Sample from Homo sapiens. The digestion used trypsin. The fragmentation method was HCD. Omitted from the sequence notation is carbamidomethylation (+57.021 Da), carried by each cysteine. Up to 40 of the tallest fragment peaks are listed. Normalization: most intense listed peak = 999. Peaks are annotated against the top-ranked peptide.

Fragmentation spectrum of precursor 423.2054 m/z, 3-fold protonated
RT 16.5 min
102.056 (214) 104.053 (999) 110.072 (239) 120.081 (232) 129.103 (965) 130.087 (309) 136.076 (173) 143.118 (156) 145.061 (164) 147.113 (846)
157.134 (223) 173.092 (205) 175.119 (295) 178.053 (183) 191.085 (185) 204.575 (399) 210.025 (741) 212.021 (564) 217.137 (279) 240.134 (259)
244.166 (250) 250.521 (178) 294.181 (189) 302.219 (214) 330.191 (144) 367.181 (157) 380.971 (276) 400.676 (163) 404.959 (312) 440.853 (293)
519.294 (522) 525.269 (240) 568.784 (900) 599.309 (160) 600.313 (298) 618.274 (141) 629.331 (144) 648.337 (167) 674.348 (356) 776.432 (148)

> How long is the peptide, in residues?
11 amino acid residues.

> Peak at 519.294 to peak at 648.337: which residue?
Between the peaks lies a gap of 129.043, matching glutamate (E), for which the residue mass is 129.043.

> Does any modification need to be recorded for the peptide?
None to report.

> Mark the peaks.
104.05: M immonium
129.10: y1-H2O
568.78: y10++
147.11: y1
519.29: y4
130.09: y1-NH3
525.27: y9++
120.08: F immonium
102.06: E immonium
294.18: y2
191.09: a2
648.34: y5
776.43: y6

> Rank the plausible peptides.
MSGSEKEPQFK
Match confidence: near certain